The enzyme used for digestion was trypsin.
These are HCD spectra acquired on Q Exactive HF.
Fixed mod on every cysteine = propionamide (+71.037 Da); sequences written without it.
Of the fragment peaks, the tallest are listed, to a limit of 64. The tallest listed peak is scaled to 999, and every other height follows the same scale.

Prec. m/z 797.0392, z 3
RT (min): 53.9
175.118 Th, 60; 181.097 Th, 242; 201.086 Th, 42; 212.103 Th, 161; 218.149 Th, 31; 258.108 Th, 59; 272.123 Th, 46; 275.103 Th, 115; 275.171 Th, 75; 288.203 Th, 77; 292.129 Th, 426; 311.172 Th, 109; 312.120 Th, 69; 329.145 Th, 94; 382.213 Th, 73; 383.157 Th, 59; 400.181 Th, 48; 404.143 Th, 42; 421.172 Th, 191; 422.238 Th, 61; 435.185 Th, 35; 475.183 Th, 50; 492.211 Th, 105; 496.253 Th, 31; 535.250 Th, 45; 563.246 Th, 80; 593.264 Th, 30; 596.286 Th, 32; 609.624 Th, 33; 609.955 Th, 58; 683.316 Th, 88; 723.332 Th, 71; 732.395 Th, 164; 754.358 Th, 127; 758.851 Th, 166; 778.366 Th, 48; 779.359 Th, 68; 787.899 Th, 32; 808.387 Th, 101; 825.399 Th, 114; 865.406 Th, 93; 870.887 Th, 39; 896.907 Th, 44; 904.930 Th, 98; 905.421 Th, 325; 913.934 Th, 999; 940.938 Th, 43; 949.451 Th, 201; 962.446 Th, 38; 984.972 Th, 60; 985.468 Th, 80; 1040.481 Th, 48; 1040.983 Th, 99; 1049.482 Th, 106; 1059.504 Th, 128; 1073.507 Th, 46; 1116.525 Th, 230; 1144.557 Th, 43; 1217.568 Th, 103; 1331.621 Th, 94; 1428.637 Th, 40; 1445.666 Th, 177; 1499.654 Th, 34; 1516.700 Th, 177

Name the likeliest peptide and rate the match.
YQEAAPNVANNTGPHAASCFGAK (confidence 0.99)

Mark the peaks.
913.934 y18++ | 292.129 b2+ | 905.421 y18-NH3++ | 1116.525 y11+ | 949.451 y19++ | 421.172 b3+ | 1516.700 y15+ | 1445.666 y14+ | 758.851 y15++ | 212.103 int. PN | 1059.504 y10+ | 754.358 y7+ | 275.103 b2-NH3+ | 825.399 y8+ | 311.172 int. PNV | 1049.482 y21++ | 492.211 b4+ | 1217.568 y12+ | 808.387 y16++ | 1040.983 y21-NH3++ | 904.930 y18-H2O++ | 329.145 int. QEA | 1331.621 y13+ | 865.406 y17++ | 683.316 y6+ | 563.246 b5+ | 985.468 y20++ M+1 | 275.171 y3+ | 723.332 y14++ | 422.238 y4+ | 984.972 y20++ | 258.108 int. QE | 475.183 b4-NH3+ | 400.181 int. QEAA | 1040.481 b10-H2O+ | 272.123 int. EAA | 535.250 a5+ | 940.938 y19-NH3++ | 201.086 int. EA | 404.143 b3-NH3+ | 1428.637 y14-NH3+ | 962.446 y9+ | 1499.654 y15-NH3+ | 596.286 y5+ | 496.253 int. PNVAN | 218.149 y2+

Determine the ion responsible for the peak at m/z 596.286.
The ion at m/z 596.286 is y5+, corresponding to the last 5 residues (CFGAK), charge 1+.

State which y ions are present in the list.
y2, y3, y4, y5, y6, y7, y8, y9, y10, y11, y12, y13, y14, y15, y16, y17, y18, y19, y20 and y21.